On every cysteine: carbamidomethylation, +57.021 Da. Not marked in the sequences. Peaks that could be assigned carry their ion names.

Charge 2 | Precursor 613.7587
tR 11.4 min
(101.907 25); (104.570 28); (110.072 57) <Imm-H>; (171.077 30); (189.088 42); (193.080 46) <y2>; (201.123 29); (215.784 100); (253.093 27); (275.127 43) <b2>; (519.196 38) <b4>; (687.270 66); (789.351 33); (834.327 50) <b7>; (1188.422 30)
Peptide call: HHDEPAM(ox)VTSS 90%
Modifications: oxidation on M7 | Chemical formula: C49H75N15O20S | Mass error: -0.4 ppm | Share of listed intensity explained: 36% | Backbone bonds with an ion: 4 of 10 | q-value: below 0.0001 | From protein: Probable cytochrome c oxidase subunit 1 (ctaD, P9WP71) | Location: 563-573 | Stretches of unproven order: D3-E4, P5-M7, V8-T9

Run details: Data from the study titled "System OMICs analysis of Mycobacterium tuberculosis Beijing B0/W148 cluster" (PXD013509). The sample is from Mycobacterium tuberculosis. Sample details: material: cells; medium: Middlebrook 7H9 with OADC; extract: whole-cell lysate, in-gel trypsin digest. Proteins were subjected to digestion with trypsin. The mass spectrometer was Q Exactive.